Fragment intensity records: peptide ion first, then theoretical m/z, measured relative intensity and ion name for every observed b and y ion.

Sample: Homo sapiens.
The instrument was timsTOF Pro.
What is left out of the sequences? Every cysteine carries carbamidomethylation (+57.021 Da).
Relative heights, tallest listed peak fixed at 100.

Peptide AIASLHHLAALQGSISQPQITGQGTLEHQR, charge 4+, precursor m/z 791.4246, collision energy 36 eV
[303.1775, 30] y2+; [392.2090, 22] y6++; [422.2454, 44] b8++;
[440.2365, 35] y3+; [457.7640, 24] b9++; [493.2825, 87] b10++;
[513.2598, 35] y9++; [549.8246, 42] b11++; [563.7836, 53] y10++;
[569.2791, 36] y4+; [593.3406, 19] b6+; [613.8538, 64] b12++;
[620.3256, 60] y11++; [642.3646, 64] b13++; [682.3631, 34] y5+;
[684.3549, 52] y12++; [685.8806, 50] b14++; [730.3995, 43] b7+;
[732.8813, 95] y13++; [742.4226, 25] b15++; [783.4108, 29] y6+;
[785.9387, 39] b16++; [796.9106, 89] y14++; [840.4266, 100] y15++;
[840.4323, 40] y7+; [843.4835, 44] b8+; [849.9680, 38] b17++;
[896.9686, 33] y16++; [914.5207, 37] b9+; [940.4847, 13] y17++;
[962.5236, 64] b19++; [968.4908, 16] y8+; [968.9954, 30] y18++;
[985.5578, 68] b10+; [1019.0656, 19] b20++; [1025.5123, 19] y9+;
[1033.0247, 20] y19++; [1089.5668, 31] y20++; [1098.6418, 21] b11+;
[1125.0853, 34] y21++; [1126.5599, 21] y10+; [1160.6039, 31] y22++;
[1226.7004, 39] b12+; [1239.6440, 38] y11+; [1464.7554, 36] y13+;
[1592.8140, 29] y14+

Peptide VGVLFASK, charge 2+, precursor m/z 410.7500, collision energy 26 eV
[234.1448, 72] y2+; [305.1819, 44] y3+; [452.2504, 87] y4+;
[565.3344, 52] y5+; [664.4028, 37] y6+; [721.4243, 100] y7+

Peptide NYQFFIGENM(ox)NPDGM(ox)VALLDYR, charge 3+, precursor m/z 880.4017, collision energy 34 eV
[338.1823, 57] y2+; [406.1721, 47] b3+; [453.2092, 55] y3+;
[498.7628, 65] y8++; [553.2405, 62] b4+; [566.2933, 28] y4+;
[633.3134, 65] y11++; [679.3774, 65] y5+; [700.3090, 62] b5+;
[750.4145, 27] y6+; [813.3930, 70] b6+; [913.9060, 91] y16++;
[970.4481, 76] y17++; [999.4570, 60] b8+; [1043.9823, 100] y18++;
[1117.5165, 12] y19++

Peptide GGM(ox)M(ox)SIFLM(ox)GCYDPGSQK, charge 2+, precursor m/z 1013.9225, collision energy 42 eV
[262.0856, 17] b3+; [362.2034, 31] y3+; [409.1210, 19] b4+;
[419.2249, 21] y4+; [496.1530, 16] b5+; [516.2776, 100] y5+;
[609.2371, 31] b6+; [631.3046, 34] y6+; [756.3055, 9] b7+;
[794.3679, 17] y7+; [869.3896, 23] b8+; [954.3986, 14] y8+;
[1011.4200, 18] y9+; [1016.4250, 26] b9+; [1073.4464, 5] b10+;
[1158.4554, 18] y10+; [1233.4771, 13] b11+; [1271.5394, 14] y11+;
[1396.5404, 3] b12+; [1418.6079, 17] y12+; [1511.5674, 13] b13+

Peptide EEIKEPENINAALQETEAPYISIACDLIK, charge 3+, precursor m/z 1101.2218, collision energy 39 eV
[373.2809, 50] y3+; [629.3141, 48] b5+; [634.3119, 40] b11++;
[646.8496, 52] y11++; [648.3385, 65] y5+; [669.8304, 61] b12++;
[682.3682, 60] y12++; [719.3756, 12] y6+; [726.3668, 100] b6+;
[726.3724, 39] b13++; [797.4133, 42] y14++; [855.4094, 41] b7+;
[861.9346, 54] y15++; [919.4918, 44] y8+; [925.9639, 60] y16++;
[969.9682, 37] b17++; [1005.4868, 60] b18++; [1054.0132, 26] b19++;
[1192.0868, 27] b21++; [1196.5793, 23] b10+; [1235.6028, 35] b22++;
[1267.6165, 20] b11+; [1292.6919, 10] y11+; [1337.1757, 40] y24++;
[1338.6536, 25] b12+; [1401.6969, 23] y25++

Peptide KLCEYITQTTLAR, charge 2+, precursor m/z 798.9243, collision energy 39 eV
[246.1561, 50] y2+; [402.2169, 73] b3+; [460.2878, 44] y4+;
[531.2595, 29] b4+; [561.3355, 66] y5+; [689.3940, 100] y6+;
[694.3229, 65] b5+; [790.4418, 14] y7+; [903.5258, 36] y8+;
[1066.5891, 70] y9+

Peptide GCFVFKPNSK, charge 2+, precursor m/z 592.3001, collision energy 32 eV
[365.1278, 22] b3+; [445.2405, 100] y4+; [464.1962, 20] b4+;
[573.3355, 10] y5+; [611.2646, 9] b5+; [720.4039, 74] y6+;
[819.4723, 20] y7+; [966.5407, 20] y8+